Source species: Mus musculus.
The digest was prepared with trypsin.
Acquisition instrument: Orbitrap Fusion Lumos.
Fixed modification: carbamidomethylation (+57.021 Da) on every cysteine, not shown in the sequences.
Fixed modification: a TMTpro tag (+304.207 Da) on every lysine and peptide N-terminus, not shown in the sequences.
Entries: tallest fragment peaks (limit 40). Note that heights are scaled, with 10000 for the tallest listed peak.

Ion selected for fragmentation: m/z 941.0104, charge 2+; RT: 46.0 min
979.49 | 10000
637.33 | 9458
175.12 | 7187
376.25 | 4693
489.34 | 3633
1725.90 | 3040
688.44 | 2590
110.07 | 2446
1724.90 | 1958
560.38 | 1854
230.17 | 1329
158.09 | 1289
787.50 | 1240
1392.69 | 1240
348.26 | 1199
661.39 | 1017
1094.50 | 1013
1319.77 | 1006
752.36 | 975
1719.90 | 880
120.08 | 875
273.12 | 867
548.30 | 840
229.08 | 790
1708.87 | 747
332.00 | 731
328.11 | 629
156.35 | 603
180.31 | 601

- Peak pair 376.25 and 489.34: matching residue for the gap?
  The spacing of 113.09 matches leucine or isoleucine (L/I), whose residue mass is 113.08.

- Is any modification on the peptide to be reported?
  No modifications to list.

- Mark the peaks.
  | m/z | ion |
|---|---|
| 175.12 | y1 |
| 637.33 | y5 |
| 752.36 | y6 |
| 979.49 | y9 |
| 1094.50 | y10 |
| 1392.69 | y13 |
| 376.25 | b1 |
| 489.34 | b2 |
| 560.38 | b3 |
| 688.44 | b4 |
| 787.50 | b5 |
| 158.09 | y1-17 |
| 273.12 | y2-17 |
| 348.26 | a1 |
| 120.08 | imm F |

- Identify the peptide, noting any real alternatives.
  ALAQVDGVADFTVDR
Confidence: 0.99

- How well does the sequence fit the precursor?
  Calc. m/z 941.0055, error +5.2 ppm.

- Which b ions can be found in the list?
  b1, b2, b3, b4 and b5.

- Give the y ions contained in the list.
  y1, y5, y6, y9, y10 and y13.